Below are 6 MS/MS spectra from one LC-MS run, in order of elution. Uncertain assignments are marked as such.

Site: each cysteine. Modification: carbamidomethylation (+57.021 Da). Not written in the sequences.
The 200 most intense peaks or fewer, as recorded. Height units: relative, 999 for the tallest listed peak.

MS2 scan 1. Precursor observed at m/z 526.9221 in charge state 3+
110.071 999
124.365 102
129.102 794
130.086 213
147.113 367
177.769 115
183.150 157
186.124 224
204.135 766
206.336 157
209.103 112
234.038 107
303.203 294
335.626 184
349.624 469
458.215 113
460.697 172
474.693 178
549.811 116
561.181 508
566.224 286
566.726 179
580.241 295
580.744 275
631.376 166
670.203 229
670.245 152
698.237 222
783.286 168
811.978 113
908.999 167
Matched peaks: [(147.113, "y1 +K"), (204.135, "y2 +G"), (303.203, "y3 +V"), (631.376, "y7"), (561.181, "b5"), (698.237, "b6 +H"), (349.624, "b6^2+"), (474.693, "b8^2+ +IH"), (129.102, "y1-H2O"), (130.086, "y1-NH3"), (186.124, "y2-H2O"), (580.241, "b11-H2O^2+"), (670.245, "a6"), (209.103, "int HA"), (110.071, "Imm-H"), (580.744, "b11-H2O^2+ iso1")]
Possible sequences:
1. M[Oxidation]CGVD[Dehydrated]HIHAGTVVGK	35%

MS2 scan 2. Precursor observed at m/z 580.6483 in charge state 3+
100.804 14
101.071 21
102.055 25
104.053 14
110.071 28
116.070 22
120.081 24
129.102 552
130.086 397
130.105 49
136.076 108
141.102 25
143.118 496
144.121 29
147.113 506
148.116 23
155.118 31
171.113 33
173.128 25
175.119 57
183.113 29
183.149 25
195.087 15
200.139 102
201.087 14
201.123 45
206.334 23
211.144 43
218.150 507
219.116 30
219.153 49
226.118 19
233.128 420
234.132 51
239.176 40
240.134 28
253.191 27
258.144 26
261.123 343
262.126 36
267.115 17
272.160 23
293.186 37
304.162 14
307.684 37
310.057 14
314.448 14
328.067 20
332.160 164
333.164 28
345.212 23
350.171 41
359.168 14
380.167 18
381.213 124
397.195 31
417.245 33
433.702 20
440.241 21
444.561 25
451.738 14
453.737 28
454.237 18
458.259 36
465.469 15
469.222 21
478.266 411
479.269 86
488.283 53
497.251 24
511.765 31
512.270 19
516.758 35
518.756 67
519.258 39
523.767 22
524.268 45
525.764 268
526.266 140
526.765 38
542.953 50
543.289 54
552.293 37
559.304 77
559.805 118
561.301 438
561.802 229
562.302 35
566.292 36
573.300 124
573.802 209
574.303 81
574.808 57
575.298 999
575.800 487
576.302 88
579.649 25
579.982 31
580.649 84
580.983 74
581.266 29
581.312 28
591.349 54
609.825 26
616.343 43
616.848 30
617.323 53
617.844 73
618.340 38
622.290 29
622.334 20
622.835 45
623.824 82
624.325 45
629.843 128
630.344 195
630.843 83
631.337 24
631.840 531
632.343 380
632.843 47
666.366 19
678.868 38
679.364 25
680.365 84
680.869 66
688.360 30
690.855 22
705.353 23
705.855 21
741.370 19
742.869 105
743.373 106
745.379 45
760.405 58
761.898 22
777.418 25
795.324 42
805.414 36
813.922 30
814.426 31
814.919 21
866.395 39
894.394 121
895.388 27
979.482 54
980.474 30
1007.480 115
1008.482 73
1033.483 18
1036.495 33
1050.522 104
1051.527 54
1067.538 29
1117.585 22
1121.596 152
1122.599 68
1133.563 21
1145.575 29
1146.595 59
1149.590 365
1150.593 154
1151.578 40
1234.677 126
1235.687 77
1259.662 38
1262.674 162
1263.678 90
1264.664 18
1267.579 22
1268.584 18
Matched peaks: [(147.113, "y1 +K"), (218.150, "y2 +A"), (381.213, "y3 +Y"), (478.266, "y4 +P"), (591.349, "y5 +I"), (742.869, "y13^2+"), (813.922, "y14^2+ +K[Methyl]"), (542.953, "y14^3+"), (458.259, "b4"), (307.684, "b5^2+ +R"), (777.418, "b6 +Y"), (453.737, "b7^2+ +E"), (497.251, "b8^2+ +S"), (1050.522, "b9 +G"), (525.764, "b9^2+"), (1149.590, "b10 +V"), (575.298, "b10^2+"), (1262.674, "b11 +I"), (631.840, "b11^2+"), (680.365, "b12^2+ +P"), (761.898, "b13^2+ +Y"), (129.102, "y1-H2O"), (130.086, "y1-NH3"), (200.139, "y2-H2O"), (201.123, "y2-NH3"), (1264.664, "y11-H2O"), (805.414, "y14-NH3^2+"), (239.176, "b2-NH3"), (760.405, "b6-NH3"), (516.758, "b9-H2O^2+"), (566.292, "b10-H2O^2+"), (622.835, "b11-H2O^2+"), (1121.596, "a10"), (1234.677, "a11"), (580.649, "p^3+"), (183.149, "int IP-CO"), (211.144, "int IP"), (233.128, "int PY-CO"), (261.123, "int PY"), (332.160, "int PYA"), (359.168, "int SDR"), (102.055, "Imm-E"), (136.076, "Imm-Y"), (130.105, "y1-H2O iso1"), (148.116, "y1 iso1"), (219.153, "y2 iso1"), (234.132, "int PY-CO iso1"), (262.126, "int PY iso1"), (333.164, "int PYA iso1"), (454.237, "b7^2+ iso1"), (479.269, "y4 iso1"), (526.266, "b9^2+ iso1"), (526.765, "b9^2+ iso2"), (543.289, "y14^3+ iso1"), (575.800, "b10^2+ iso1"), (576.302, "b10^2+ iso2"), (580.983, "p^3+ iso1"), (632.343, "b11^2+ iso1"), (632.843, "b11^2+ iso2"), (680.869, "b12^2+ iso1"), (743.373, "y13^2+ iso1"), (814.426, "y14^2+ iso1"), (1051.527, "b9 iso1"), (1122.599, "a10 iso1"), (1150.593, "b10 iso1"), (1235.687, "a11 iso1"), (1263.678, "b11 iso1")]
Possible sequences:
1. IK[Methyl]SDRYESGVIPYAK	90%
Matched intensity: 65%

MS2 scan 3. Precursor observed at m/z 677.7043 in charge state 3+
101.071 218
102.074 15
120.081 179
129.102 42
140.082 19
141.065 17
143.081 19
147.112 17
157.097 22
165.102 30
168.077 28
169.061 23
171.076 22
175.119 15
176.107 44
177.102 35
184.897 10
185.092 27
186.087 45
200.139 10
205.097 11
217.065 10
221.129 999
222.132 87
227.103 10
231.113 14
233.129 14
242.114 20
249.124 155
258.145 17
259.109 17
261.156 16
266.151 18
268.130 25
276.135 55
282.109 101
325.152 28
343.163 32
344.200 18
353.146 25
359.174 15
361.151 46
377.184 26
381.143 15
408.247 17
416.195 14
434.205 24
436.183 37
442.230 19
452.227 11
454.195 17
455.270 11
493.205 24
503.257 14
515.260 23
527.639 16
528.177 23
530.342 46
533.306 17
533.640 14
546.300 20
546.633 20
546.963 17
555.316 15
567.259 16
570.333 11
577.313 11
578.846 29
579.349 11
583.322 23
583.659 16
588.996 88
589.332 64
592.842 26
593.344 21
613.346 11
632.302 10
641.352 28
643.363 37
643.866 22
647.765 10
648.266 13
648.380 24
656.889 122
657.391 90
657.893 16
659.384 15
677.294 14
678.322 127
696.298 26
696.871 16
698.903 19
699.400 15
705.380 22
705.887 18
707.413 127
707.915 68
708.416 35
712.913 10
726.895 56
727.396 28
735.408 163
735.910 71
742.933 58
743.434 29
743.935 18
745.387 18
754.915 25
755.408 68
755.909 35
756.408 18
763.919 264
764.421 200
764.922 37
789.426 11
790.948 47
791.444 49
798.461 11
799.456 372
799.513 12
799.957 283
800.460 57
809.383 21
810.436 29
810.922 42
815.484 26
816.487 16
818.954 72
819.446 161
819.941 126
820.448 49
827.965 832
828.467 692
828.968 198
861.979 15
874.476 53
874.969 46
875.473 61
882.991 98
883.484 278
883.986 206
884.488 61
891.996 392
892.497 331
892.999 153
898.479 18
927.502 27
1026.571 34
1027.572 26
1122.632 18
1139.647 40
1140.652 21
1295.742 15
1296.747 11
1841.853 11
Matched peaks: [(147.112, "y1 +K"), (261.156, "y2 +N"), (530.342, "y4 +RL"), (659.384, "y5 +E"), (815.484, "y6 +R"), (408.247, "y6^2+"), (578.846, "y9^2+ +IVE"), (656.889, "y11^2+ +GV"), (707.413, "y12^2+ +T"), (742.933, "y13^2+ +A"), (799.456, "y14^2+ +P[Oxidation]"), (827.965, "y15^2+ +G"), (891.996, "y16^2+ +Q"), (249.124, "b2 +TF"), (377.184, "b3 +Q"), (434.205, "b4 +G"), (129.102, "y1-H2O"), (798.461, "y6-NH3"), (927.502, "y7-NH3"), (1026.571, "y8-NH3"), (1139.647, "y9-NH3"), (570.333, "y9-NH3^2+"), (1295.742, "y11-NH3"), (648.380, "y11-NH3^2+"), (698.903, "y12-NH3^2+"), (790.948, "y14-NH3^2+"), (818.954, "y15-H2O^2+"), (819.446, "y15-NH3^2+"), (882.991, "y16-H2O^2+"), (883.484, "y16-NH3^2+"), (231.113, "b2-H2O"), (359.174, "b3-H2O"), (416.195, "b4-H2O"), (221.129, "a2"), (143.081, "int GP[Oxidation]-CO"), (157.097, "int GV"), (171.076, "int GP[Oxidation]"), (185.092, "int P[Oxidation]A"), (186.087, "int QG"), (242.114, "int GP[Oxidation]A"), (258.145, "int TGV"), (276.135, "int FQ"), (343.163, "int GP[Oxidation]AT"), (442.230, "int P[Oxidation]ATGV"), (555.316, "int P[Oxidation]ATGVI"), (101.071, "Imm-Q"), (120.081, "Imm-F"), (102.074, "Imm-Q iso1"), (222.132, "a2 iso1"), (579.349, "y9^2+ iso1"), (657.391, "y11^2+ iso1"), (657.893, "y11^2+ iso2"), (699.400, "y12-NH3^2+ iso1"), (707.915, "y12^2+ iso1"), (708.416, "y12^2+ iso2"), (743.434, "y13^2+ iso1"), (743.935, "y13^2+ iso2"), (791.444, "y14-NH3^2+ iso1"), (799.957, "y14^2+ iso1"), (800.460, "y14^2+ iso2"), (816.487, "y6 iso1"), (819.941, "y15-NH3^2+ iso1"), (820.448, "y15-NH3^2+ iso2"), (828.467, "y15^2+ iso1"), (828.968, "y15^2+ iso2"), (883.986, "y16-NH3^2+ iso1"), (884.488, "y16-NH3^2+ iso2"), (892.497, "y16^2+ iso1"), (892.999, "y16^2+ iso2"), (1027.572, "y8-NH3 iso1"), (1140.652, "y9-NH3 iso1"), (1296.747, "y11-NH3 iso1")]
Possible sequences:
1. TFQGP[Oxidation]ATGVIVERERLNK	90%
Matched intensity: 73%

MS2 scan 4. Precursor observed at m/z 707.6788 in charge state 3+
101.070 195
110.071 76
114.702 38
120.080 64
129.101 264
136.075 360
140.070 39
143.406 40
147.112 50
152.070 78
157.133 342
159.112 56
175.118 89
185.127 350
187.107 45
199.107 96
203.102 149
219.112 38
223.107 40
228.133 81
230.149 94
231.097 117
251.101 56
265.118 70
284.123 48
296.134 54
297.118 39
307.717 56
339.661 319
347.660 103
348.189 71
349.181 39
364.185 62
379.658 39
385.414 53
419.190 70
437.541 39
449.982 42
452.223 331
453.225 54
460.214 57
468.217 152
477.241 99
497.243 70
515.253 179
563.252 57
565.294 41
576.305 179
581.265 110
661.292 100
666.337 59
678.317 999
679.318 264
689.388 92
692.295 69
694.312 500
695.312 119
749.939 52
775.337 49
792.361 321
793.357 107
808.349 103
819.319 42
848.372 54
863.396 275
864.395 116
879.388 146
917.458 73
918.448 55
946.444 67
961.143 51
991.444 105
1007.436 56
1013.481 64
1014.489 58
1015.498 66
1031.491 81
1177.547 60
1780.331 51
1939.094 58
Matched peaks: none made
Possible sequences: unassigned

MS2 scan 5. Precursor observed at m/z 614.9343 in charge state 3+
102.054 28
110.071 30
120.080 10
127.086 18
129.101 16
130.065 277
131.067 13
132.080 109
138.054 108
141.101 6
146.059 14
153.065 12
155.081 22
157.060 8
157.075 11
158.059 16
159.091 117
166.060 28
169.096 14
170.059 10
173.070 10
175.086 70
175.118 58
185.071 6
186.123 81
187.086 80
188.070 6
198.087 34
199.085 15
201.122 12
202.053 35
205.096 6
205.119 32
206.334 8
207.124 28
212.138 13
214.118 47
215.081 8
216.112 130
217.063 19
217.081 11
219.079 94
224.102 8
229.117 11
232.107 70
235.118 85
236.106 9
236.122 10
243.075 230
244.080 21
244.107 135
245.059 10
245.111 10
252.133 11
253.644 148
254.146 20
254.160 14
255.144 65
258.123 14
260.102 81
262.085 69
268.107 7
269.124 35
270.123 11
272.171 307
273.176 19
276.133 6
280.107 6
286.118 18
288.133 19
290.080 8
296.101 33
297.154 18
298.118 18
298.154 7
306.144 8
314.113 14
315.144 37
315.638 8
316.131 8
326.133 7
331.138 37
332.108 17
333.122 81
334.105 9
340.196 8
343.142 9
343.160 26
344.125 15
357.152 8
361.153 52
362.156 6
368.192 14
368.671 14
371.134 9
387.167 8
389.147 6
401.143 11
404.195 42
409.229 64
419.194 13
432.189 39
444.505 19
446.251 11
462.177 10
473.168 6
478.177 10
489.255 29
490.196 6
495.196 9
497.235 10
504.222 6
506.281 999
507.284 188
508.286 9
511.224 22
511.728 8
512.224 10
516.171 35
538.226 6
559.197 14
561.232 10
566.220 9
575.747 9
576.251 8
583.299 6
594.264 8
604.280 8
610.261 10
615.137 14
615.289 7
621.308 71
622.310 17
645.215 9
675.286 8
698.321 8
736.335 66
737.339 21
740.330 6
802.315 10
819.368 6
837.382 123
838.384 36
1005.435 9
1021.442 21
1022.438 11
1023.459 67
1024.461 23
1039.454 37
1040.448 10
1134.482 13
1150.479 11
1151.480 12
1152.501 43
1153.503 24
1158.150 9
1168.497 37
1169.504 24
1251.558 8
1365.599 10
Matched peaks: [(175.118, "y1 +R"), (272.171, "y2 +P"), (409.229, "y3 +H"), (205.119, "y3^2+"), (506.281, "y4 +P"), (253.644, "y4^2+"), (621.308, "y5 +D"), (736.335, "y6 +D"), (368.671, "y6^2+"), (837.382, "y7 +T"), (419.194, "y7^2+"), (1023.459, "y8 +W"), (1152.501, "y9 +E"), (260.102, "b2 +GW[Oxidation]"), (331.138, "b3 +A"), (478.177, "b4 +M[Oxidation]"), (254.160, "y2-H2O"), (255.144, "y2-NH3"), (489.255, "y4-NH3"), (604.280, "y5-NH3"), (819.368, "y7-H2O"), (1134.482, "y9-H2O"), (802.315, "b7-H2O"), (232.107, "a2"), (186.123, "int NV-CO"), (201.122, "int VE-CO"), (207.124, "int PH-CO"), (214.118, "int NV"), (217.081, "int TD"), (219.079, "int AM[Oxidation]"), (229.117, "int VE"), (235.118, "int PH"), (262.085, "int M[Oxidation]N"), (270.123, "int WT-H2O"), (288.133, "int WT"), (298.118, "int EW-H2O"), (316.131, "int EW"), (332.108, "int TDD"), (333.122, "int AM[Oxidation]N"), (343.160, "int NVE"), (361.153, "int M[Oxidation]NV"), (432.189, "int AM[Oxidation]NV"), (490.196, "int M[Oxidation]NVE"), (102.054, "Imm-E"), (110.071, "Imm-H"), (159.091, "Imm-W"), (236.122, "int PH iso1"), (254.146, "y4^2+ iso1"), (273.176, "y2 iso1"), (362.156, "int M[Oxidation]NV iso1"), (507.284, "y4 iso1"), (508.286, "y4 iso2"), (622.310, "y5 iso1"), (737.339, "y6 iso1"), (838.384, "y7 iso1"), (1024.461, "y8 iso1"), (1153.503, "y9 iso1")]
Possible sequences:
1. GW[Oxidation]AM[Oxidation]NVEWTDDPHPR	35%
2. GWAM[Oxidation]NVEW[Oxidation]TDDPHPR	25%
3. GW[Oxidation]AMNVEW[Oxidation]TDDPHPR	10%
The peaks do not settle the modification site.

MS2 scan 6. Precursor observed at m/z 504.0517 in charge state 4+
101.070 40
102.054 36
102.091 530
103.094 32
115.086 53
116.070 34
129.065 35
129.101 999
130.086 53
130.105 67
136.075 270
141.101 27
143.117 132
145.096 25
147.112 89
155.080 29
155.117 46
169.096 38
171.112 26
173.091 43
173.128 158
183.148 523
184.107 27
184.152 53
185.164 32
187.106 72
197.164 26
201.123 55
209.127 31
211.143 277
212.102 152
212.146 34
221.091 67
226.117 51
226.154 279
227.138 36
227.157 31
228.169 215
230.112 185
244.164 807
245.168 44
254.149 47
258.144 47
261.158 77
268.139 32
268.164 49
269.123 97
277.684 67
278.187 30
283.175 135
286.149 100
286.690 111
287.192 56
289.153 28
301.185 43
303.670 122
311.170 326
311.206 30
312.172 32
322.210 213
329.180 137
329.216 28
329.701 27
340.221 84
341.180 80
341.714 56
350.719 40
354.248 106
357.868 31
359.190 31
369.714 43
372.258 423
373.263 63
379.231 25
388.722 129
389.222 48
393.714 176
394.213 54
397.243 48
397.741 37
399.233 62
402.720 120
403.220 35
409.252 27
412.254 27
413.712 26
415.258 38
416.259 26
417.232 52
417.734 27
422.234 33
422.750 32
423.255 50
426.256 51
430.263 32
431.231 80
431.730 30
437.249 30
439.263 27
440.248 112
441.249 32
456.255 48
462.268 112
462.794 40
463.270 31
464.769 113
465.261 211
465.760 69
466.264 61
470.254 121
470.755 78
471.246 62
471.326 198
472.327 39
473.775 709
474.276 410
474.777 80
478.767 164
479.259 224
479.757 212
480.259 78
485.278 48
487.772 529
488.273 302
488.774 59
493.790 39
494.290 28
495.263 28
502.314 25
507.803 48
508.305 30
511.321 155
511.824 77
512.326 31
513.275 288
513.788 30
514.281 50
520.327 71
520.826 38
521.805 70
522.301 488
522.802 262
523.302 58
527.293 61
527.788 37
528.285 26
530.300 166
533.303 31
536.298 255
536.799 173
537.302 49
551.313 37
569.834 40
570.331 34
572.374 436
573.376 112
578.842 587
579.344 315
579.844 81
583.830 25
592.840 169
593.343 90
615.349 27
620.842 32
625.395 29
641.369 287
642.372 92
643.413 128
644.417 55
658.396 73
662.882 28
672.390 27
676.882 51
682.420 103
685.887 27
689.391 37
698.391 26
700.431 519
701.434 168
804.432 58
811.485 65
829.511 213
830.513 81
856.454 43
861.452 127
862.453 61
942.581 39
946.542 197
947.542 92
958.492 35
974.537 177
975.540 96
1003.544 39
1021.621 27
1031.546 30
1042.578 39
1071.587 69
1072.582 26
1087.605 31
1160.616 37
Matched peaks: none made
Possible sequences: no confident match

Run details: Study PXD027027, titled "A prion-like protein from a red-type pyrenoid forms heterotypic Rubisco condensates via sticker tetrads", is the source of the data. The analysed material came from Phaeodactylum tricornutum CCAP 1055/1. Co-immunoprecipitation of Rubisco from the diatom Phaeodactylum tricornutum was used to identify Rubisco-interacting proteins that could scaffold the pyrenoid, leading to the linker protein PYCO1. Pull-downs with an anti-Rubisco large subunit antibody were done with or without prior in vivo crosslinking with DSP to capture transient interactions. Mid-log cultures (optionally DSP-crosslinked) lysed with glass beads; soluble fraction immunoprecipitated with anti-Rubisco on Protein A resin; SDS elution, concentrated in blocking SDS gel, in-gel digestion; LC-MS/MS on Q Exactive. Sample details: strain: CCAP 1055/1; material: cells, soluble lysate fraction; extract: anti-Rubisco co-immunoprecipitation. Enzyme used for proteolysis: trypsin. Spectra were recorded on Q Exactive using HCD fragmentation.